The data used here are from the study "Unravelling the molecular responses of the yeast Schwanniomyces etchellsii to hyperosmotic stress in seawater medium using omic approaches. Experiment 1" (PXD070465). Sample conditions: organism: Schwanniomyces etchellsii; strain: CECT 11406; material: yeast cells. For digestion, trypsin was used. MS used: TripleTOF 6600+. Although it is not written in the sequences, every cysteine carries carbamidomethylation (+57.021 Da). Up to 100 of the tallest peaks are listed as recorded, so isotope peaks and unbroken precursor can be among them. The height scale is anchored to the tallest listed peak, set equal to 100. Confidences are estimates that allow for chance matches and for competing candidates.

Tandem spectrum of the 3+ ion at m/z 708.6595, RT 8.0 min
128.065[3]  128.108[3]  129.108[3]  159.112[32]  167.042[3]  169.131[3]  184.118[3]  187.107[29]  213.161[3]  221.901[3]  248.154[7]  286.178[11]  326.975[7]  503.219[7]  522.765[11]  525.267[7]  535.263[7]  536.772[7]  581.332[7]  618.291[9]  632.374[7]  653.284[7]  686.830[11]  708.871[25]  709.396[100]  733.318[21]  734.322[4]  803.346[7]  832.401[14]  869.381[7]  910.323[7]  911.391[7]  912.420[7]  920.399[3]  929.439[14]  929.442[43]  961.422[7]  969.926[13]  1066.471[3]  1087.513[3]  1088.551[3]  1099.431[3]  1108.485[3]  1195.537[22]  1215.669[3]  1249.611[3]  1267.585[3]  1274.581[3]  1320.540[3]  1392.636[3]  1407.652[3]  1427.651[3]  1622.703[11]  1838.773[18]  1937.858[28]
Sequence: SVVTDPNHSEEPVDSNQNR
P(correct): 99%
PTMs: none
Formula: C85H134N28O36
Monoisotopic mass: 2122.9516 Da
Mass error: +2.4 ppm
Intensity explained: 47%
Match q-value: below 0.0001
Observed mass: 2122.957 Da
Stretches of unproven order: S1-V2, P6-H8, S9-E10, S15-R19
Fragment assignments: 929.442 y8, 159.112 a2, 187.107 b2, 1937.858 y17, 1195.537 b11, 733.318 y6, 1838.773 y16, 832.401 y7, 286.178 b3, 1622.703 y14, 618.291 y5, 803.346 y14-NH3(2+), 869.381 y15(2+), 911.391 y16-NH3(2+), 912.420 y8-NH3, 734.322 y6 M+1, 1066.471 b10, 1274.581 y11, 920.399 b9-NH3